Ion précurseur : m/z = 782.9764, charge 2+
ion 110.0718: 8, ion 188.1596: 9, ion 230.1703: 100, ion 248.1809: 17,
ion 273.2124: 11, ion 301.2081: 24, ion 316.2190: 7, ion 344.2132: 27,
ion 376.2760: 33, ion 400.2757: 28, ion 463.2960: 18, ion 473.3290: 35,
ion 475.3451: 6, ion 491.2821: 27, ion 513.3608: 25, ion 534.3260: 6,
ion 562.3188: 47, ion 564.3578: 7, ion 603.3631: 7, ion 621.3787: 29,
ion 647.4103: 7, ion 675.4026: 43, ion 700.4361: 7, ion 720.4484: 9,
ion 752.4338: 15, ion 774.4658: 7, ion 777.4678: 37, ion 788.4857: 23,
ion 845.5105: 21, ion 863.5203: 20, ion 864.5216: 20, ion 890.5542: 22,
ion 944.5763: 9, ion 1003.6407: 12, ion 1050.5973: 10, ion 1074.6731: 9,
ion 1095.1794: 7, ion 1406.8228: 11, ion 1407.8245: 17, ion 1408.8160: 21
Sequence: [+229.1629]-NFALLGVGTSK[+229.1629] (very strong, 99%)
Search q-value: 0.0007 | Protein: Ubiquitin-like modifier-activating enzyme 6 (UBA6, A0AVT1) | Precursor neutral mass: 1563.938 Da | Stretches of unproven order: T9-S10
Fragment ions:
ion 110.0718: 8 n/a, ion 188.1596: 9 n/a, ion 230.1703: 100 whole tag, ion 248.1809: 17 n/a,
ion 273.2124: 11 n/a, ion 301.2081: 24 n/a, ion 316.2190: 7 a1, ion 344.2132: 27 b1,
ion 376.2760: 33 y1, ion 400.2757: 28 n/a, ion 463.2960: 18 n/a, ion 473.3290: 35 n/a,
ion 475.3451: 6 n/a, ion 491.2821: 27 b2, ion 513.3608: 25 n/a, ion 534.3260: 6 a3,
ion 562.3188: 47 b3, ion 564.3578: 7 y3, ion 603.3631: 7 y4-H2O, ion 621.3787: 29 y4,
ion 647.4103: 7 a4, ion 675.4026: 43 b4, ion 700.4361: 7 n/a, ion 720.4484: 9 y5,
ion 752.4338: 15 n/a, ion 774.4658: 7 p-NH3²⁺, ion 777.4678: 37 y6, ion 788.4857: 23 b5,
ion 845.5105: 21 b6, ion 863.5203: 20 n/a, ion 864.5216: 20 n/a, ion 890.5542: 22 y7,
ion 944.5763: 9 b7, ion 1003.6407: 12 y8, ion 1050.5973: 10 n/a, ion 1074.6731: 9 y9,
ion 1095.1794: 7 n/a, ion 1406.8228: 11 n/a, ion 1407.8245: 17 n/a, ion 1408.8160: 21 n/a

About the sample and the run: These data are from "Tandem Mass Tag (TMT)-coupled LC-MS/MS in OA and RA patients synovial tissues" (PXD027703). Organism: Homo sapiens. Conditions of this sample: run type: fraction series; material: synovial tissue; mixed groups: rheumatoid arthritis pools and osteoarthritis pools; extract: high pH reversed-phase peptide fraction. The peptides come from proteins digested with trypsin. For these measurements the instrument was Q Exactive and fragmentation was done by HCD.